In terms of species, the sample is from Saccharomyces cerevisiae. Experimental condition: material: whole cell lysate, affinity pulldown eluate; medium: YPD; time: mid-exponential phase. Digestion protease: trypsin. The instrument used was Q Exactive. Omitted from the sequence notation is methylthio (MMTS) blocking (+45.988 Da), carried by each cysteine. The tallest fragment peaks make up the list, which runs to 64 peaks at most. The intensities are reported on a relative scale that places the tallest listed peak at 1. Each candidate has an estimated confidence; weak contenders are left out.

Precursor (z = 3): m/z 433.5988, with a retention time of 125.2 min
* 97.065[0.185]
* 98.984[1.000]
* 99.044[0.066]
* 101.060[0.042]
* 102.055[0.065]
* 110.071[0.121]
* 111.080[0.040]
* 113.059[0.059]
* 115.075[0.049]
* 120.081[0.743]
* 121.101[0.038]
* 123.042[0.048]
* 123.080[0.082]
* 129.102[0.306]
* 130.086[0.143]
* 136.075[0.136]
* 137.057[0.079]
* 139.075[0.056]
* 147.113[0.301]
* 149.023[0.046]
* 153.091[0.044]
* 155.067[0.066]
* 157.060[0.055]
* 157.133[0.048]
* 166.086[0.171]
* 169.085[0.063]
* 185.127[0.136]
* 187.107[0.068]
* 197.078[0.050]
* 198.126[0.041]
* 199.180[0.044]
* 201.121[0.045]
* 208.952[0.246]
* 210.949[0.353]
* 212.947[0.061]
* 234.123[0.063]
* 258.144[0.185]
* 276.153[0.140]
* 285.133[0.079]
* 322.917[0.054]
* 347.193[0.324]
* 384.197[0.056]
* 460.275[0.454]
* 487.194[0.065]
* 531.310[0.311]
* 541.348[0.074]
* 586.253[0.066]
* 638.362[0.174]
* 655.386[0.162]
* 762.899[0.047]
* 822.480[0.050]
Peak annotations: 147.11 -> y(1) +K, 276.15 -> y(2) +E, 347.19 -> y(3) +A, 460.28 -> y(4) +I, 531.31 -> y(5) +A, 541.35 -> b(4), 655.39 -> b(5) +N, 129.10 -> y(1)-18, 130.09 -> y(1)-17, 258.14 -> y(2)-18, 638.36 -> b(5)-17, 822.48 -> b(7)-17, 102.06 -> immonium E
Proposed peptides:
1. KLWLNLAIAEK 0.99
Chemical formula: C62H103N15O15
Calculated monoisotopic mass: 1297.7758 Da
Bond coverage: 7 of 10
Species: Saccharomyces cerevisiae
Measured neutral mass: 1297.775 Da
Residues the ladder does not order: K1-L4